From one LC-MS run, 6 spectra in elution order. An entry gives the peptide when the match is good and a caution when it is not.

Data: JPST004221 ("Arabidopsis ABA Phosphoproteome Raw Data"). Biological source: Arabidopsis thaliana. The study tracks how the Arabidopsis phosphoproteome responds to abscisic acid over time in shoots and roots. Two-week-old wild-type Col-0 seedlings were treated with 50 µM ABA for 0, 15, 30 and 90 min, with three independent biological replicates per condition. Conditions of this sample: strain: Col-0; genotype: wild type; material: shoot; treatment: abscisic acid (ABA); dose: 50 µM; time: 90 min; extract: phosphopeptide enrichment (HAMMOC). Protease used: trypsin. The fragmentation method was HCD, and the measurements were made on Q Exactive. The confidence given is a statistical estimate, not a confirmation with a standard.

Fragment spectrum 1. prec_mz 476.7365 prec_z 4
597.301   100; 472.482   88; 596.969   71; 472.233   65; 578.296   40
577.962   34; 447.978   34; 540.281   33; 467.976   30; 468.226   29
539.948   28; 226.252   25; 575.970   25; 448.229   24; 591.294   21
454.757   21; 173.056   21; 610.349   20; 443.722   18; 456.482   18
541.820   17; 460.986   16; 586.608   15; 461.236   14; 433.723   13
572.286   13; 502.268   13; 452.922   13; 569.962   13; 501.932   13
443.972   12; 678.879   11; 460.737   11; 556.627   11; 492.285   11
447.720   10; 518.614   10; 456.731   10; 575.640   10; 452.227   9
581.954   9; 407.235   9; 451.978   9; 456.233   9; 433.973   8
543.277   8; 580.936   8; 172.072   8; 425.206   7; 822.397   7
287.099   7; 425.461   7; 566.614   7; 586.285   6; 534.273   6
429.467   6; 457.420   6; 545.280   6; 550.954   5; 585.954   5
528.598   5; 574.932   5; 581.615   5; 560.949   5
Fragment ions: {"y8^2+": 492.285, "y9^2+ +V": 541.820, "y10^2+ +H": 610.349, "y10^3+": 407.235, "y11^2+ +H": 678.879, "y11^3+": 452.922, "y12^3+ +M(ox)": 501.932, "y13^3+ +N": 539.948, "y14^3+ +N": 577.962, "y14^4+": 433.723, "y15^3+ +G": 596.969, "y15^4+": 447.978, "b2 +N(deam)G": 173.056, "b3 +N": 287.099, "b15^3+": 586.608, "precursor-64^4+": 460.737, "precursor-18^4+": 472.233, "precursor-17^4+": 472.482, "y14^4+ isotope": 433.973, "y15^4+ isotope": 448.229, "precursor-64^4+ isotope": 460.986, "precursor-64^4+ 2nd isotope": 461.236, "y12^3+ isotope": 502.268, "y13^3+ isotope": 540.281, "y14^3+ isotope": 578.296, "y15^3+ isotope": 597.301}
Peptide matches:
* N(deam)GNNM(ox)HHVIRPLQNDK [75%]
* NGN(deam)NM(ox)HHVIRPLQNDK [15%]
These differ only in where the modification sits.
Observed mass: 1902.917 Da

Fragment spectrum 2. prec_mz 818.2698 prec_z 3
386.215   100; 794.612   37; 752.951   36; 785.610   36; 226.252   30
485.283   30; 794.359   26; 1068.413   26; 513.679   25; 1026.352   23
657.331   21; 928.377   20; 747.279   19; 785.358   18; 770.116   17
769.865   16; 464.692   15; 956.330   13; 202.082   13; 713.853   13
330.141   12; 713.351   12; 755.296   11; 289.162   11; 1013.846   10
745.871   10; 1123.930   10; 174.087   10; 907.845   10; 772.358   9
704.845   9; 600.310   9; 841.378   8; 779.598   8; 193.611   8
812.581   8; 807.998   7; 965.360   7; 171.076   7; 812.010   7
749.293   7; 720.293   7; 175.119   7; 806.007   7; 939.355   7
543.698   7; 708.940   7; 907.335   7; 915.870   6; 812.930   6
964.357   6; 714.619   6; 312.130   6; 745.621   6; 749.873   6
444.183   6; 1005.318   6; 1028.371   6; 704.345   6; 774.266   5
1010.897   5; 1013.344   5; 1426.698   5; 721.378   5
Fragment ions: {"y1 +R": 175.119, "y3 +GG": 289.162, "y4 +P": 386.215, "y4^2+": 193.611, "y5 +V": 485.283, "y6 +D": 600.310, "y7 +G": 657.331, "y8 +D": 772.358, "y9 +S(ph)": 939.355, "y10^2+ +M(ox)": 543.698, "y17^2+": 1005.318, "b2 +NS": 202.082, "b3 +Q": 330.141, "b4 +N": 444.183, "y9-98": 841.378, "y17-98^2+": 956.330, "y18-98^2+": 1013.344, "b3-18": 312.130, "a2": 174.087, "precursor-98^3+": 785.610, "y18-98^2+ isotope": 1013.846}
Peptide matches:
* NSQNSC(cam)RS(ph)S(ph)GEM(ox)S(ph)DGDVPGGR [60%]
* NSQNS(ph)C(cam)RSS(ph)GEM(ox)S(ph)DGDVPGGR [20%]
* NSQNS(ph)C(cam)RS(ph)SGEM(ox)S(ph)DGDVPGGR [15%]
These differ only in where the modification sits.
Observed mass: 2451.788 Da

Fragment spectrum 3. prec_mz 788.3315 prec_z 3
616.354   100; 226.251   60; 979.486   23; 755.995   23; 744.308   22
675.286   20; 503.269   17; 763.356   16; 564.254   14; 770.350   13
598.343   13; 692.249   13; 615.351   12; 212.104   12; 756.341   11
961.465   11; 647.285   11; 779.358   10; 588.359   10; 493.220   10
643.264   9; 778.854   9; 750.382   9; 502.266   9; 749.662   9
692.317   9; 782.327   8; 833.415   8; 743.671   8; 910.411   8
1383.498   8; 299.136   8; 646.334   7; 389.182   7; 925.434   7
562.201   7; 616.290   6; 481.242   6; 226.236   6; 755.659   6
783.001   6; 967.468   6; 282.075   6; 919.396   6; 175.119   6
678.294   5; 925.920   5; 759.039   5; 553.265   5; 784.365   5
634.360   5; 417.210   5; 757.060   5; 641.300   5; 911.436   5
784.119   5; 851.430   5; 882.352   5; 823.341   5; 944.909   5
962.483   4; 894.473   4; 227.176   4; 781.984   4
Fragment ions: {"y6": 744.308, "y12": 1383.498, "y12^2+": 692.249, "b2 +LL": 227.176, "b7": 750.382, "b8 +T": 851.430, "b9 +Q": 979.486, "y6-98": 646.334, "y12-98^2+": 643.264, "b8-18": 833.415, "b8-18^2+": 417.210, "b9-18": 961.465, "b9-18^2+": 481.242, "precursor-18^3+": 781.984, "precursor-17^3+": 782.327, "internal PNS": 299.136}
Peptide matches:
* LLHGEEATQPNSSSS(ph)PPNS(ph)HL with an M+1 precursor [45%]
* LLHGEEATQPNSS(ph)SSPPNS(ph)HL with an M+1 precursor [15%]
* LLHGEEATQPNSSS(ph)SPPNS(ph)HL with an M+1 precursor [15%]
* LLHGEEATQPNS(ph)SSSPPNS(ph)HL with an M+1 precursor [15%]
These differ only in where the modification sits.
Observed mass: 2361.973 Da (M+1 peak)

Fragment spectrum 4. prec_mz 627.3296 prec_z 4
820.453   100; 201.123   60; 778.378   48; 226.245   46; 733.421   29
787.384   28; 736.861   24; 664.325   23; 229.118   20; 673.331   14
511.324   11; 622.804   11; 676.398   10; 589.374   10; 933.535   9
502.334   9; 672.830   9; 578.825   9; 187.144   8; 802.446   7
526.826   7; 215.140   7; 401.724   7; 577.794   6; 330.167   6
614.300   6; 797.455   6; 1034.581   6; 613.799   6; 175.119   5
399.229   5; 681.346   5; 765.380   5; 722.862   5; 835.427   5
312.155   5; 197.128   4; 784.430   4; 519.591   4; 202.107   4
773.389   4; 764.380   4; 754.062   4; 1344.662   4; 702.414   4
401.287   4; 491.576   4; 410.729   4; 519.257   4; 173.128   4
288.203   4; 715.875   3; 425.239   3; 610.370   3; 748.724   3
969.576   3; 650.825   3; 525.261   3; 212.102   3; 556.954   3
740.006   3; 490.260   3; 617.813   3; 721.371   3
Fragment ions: {"y1 +R": 175.119, "y2 +L": 288.203, "y3 +I": 401.287, "y4 +T": 502.334, "y6 +SS": 676.398, "y7 +G": 733.421, "y8 +S": 820.453, "y8^2+": 410.729, "y9 +I": 933.535, "y10 +T": 1034.581, "b2 +DI": 229.118, "b3 +T": 330.167, "b8": 835.427, "b13": 1344.662, "b13^2+": 672.830, "b14^2+ +Q": 736.861, "b14^3+": 491.576, "b15^2+ +T": 787.384, "b15^3+": 525.261, "y8-18": 802.446, "y8-18^2+": 401.724, "b3-18": 312.155, "b4-18": 425.239, "b15-18^2+": 778.378, "a2": 201.123, "internal IT-28": 187.144, "internal IT-18": 197.128, "internal IT": 215.140, "b13^2+ isotope": 673.331}
Peptide matches:
* DITLS(-h2o)SVHHDGTVQTISGSSTILR [35%]
* DITLSS(-h2o)VHHDGTVQTISGSSTILR [35%]
* DITLSSVHHDGT(-h2o)VQTISGSSTILR [10%]
* DITLSSVHHD(-h2o)GTVQTISGSSTILR [5%]
* something else [15%]
These differ only in where the modification sits.
Observed mass: 2505.289 Da

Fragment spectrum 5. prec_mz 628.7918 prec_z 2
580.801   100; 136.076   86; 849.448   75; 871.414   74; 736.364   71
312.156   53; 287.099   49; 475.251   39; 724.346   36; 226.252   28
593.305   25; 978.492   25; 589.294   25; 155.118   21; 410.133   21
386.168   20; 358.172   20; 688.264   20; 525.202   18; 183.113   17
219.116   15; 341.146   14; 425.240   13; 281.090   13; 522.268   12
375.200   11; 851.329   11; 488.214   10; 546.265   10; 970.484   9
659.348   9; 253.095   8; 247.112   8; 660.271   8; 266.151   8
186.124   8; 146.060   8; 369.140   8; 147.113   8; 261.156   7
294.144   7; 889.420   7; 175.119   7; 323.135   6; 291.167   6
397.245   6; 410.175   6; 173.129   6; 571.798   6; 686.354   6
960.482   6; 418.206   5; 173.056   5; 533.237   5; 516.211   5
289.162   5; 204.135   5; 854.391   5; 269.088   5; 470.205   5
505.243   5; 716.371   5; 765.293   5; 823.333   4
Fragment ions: {"y1 +K": 147.113, "y2 +N": 261.156, "y3 +N": 375.200, "y4 +F": 522.268, "y5 +A": 593.305, "y6 +M": 724.346, "y7 +F": 871.414, "y8 +V": 970.484, "b2 +N(deam)G": 173.056, "b3 +N": 287.099, "b4 +V": 386.168, "b5 +F": 533.237, "y3-17": 358.172, "y4-17": 505.243, "y7-17": 854.391, "b3-18": 269.088, "b4-17": 369.140, "b5-17": 516.211, "internal GNVF": 418.206}
Peptide matches:
* N(deam)GNVFMAFNNK [98%]
PTMs: deamidation on N1 | Molecular formula: C55H81N15O17S | Monoisotopic mass: 1255.5656 Da | Precursor error: +2.8 ppm | Cleavages seen: 9 of 10 | Observed mass: 1255.569 Da

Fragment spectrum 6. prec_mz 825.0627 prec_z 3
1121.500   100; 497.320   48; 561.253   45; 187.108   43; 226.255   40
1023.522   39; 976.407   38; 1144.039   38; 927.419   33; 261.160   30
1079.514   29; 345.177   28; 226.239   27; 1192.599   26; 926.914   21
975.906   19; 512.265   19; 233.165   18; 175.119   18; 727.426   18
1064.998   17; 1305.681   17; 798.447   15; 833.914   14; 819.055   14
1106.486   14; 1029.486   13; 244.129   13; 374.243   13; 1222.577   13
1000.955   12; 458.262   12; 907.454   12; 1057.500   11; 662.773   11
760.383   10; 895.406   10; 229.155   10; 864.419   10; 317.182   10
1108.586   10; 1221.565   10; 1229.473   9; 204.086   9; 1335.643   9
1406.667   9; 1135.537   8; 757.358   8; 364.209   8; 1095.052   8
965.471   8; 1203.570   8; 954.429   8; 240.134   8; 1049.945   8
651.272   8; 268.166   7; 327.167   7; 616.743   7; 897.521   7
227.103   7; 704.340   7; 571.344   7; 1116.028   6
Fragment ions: {"y1 +R": 175.119, "y4 +PPK": 497.320, "y8": 895.406, "y10 +PE": 1121.500, "y10^2+": 561.253, "y12 +TI": 1335.643, "y13 +A": 1406.667, "y14^2+ +L": 760.383, "y15^2+ +F": 833.914, "y16^2+ +F": 907.454, "y18^2+ +DE": 1029.486, "y19^2+ +A": 1064.998, "y21^2+ +GT": 1144.039, "b2 +SV": 187.108, "b3 +G": 244.129, "b4 +T": 345.177, "b9": 954.429, "y10-98": 1023.522, "y10-98^2+": 512.265, "y21-98^2+": 1095.052, "b4-18": 327.167, "a4": 317.182, "precursor-18^3+": 819.055, "internal PE": 227.103, "internal FL-28": 233.165, "internal FL": 261.160}
Peptide matches:
* SVGTADEFFLATIPESSGS(ph)PPKR [60%]
* SVGTADEFFLATIPES(ph)SGSPPKR [20%]
* SVGTADEFFLATIPESS(ph)GSPPKR [15%]
These differ only in where the modification sits.
Observed mass: 2472.166 Da